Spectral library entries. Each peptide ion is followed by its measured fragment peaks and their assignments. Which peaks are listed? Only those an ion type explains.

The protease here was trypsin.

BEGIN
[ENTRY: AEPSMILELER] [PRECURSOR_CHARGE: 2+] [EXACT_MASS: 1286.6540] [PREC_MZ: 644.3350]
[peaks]
102.0550 / 28 <imm. E>
104.0528 / 19 <imm. M>
112.0865 / 1 <imm. R-NH3>
157.0971 / 41 <internal PS-CO>
158.0921 / 2 <y1-NH3>
167.0817 / 26 <internal PS-H2O>
173.0920 / 74 <a2>
175.1189 / 28 <y1>
185.0921 / 61 <internal PS>
191.0847 / 2 <internal SM-CO>
201.0867 / 36 <b2>
217.1366 / 8 <internal MI-CO>
219.0794 / 2 <internal SM>
227.1739 / 1 <internal IL>
243.1342 / 2 <internal LE>
245.1306 / 2 <internal MI>
298.1212 / 35 <internal PSM-H2O>
304.1620 / 7 <y2>
316.1320 / 44 <internal PSM>
332.1621 / 2 <internal SMI>
417.2455 / 21 <y3>
429.2166 / 20 <internal PSMI>
542.3004 / 5 <internal PSMIL>
544.2925 / 8 <y9^2+>
546.2880 / 42 <y4>
659.3721 / 100 <y5>
671.3423 / 2 <internal PSMILE>
772.4550 / 77 <y6>
903.4963 / 62 <y7>
990.5284 / 76 <y8>
1087.5814 / 66 <y9>
END
Reliability: 99%